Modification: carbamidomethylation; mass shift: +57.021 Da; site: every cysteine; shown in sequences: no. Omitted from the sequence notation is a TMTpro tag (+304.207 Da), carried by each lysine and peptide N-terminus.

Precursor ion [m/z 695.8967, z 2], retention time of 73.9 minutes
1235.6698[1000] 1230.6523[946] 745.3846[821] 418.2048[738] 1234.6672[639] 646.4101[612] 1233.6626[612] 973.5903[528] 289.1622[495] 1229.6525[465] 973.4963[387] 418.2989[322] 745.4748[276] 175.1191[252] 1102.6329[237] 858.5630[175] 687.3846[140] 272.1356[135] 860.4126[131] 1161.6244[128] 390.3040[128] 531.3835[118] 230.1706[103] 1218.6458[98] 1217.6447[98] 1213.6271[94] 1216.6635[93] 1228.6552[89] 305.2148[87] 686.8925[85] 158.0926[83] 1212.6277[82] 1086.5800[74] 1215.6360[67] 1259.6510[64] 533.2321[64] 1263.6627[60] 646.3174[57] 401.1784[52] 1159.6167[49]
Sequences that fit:
- ILDVLDENR: very high
Molecular formula: C54[13C]7H104N14[15N]2O20 | Matched intensity: 55% | Backbone bonds with an ion: 8 of 8 | Measured neutral mass: 1389.779 Da | Cleavage: one end was not made by the enzyme | Order not fixed by the main ion series: none
Interpreted peaks: y1+ (175.12) | y2+ (289.16) | y3+ (418.20) | y4+ (533.23) | y5+ (646.32) | y6+ (745.38) | y7+ (860.41) | y8+ (973.50) | b1+ (418.30) | b2+ (531.38) | b3+ (646.41) | b4+ (745.47) | b5+ (858.56) | b6+ (973.59) | b7+ (1102.63) | y1-NH3+ (158.09) | y2-NH3+ (272.14) | y3-NH3+ (401.18) | a1+ (390.30) | parent-H2O++ (686.89) | parent-NH3++ (687.38) | cleaved tag (305.21)

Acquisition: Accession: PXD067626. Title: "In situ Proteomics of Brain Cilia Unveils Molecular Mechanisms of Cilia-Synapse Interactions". organism=Mus musculus. Experimental condition: extract: streptavidin-enriched biotinylated proteins; fraction: fraction 4. For digestion, trypsin was used. Fragment ions were generated by HCD.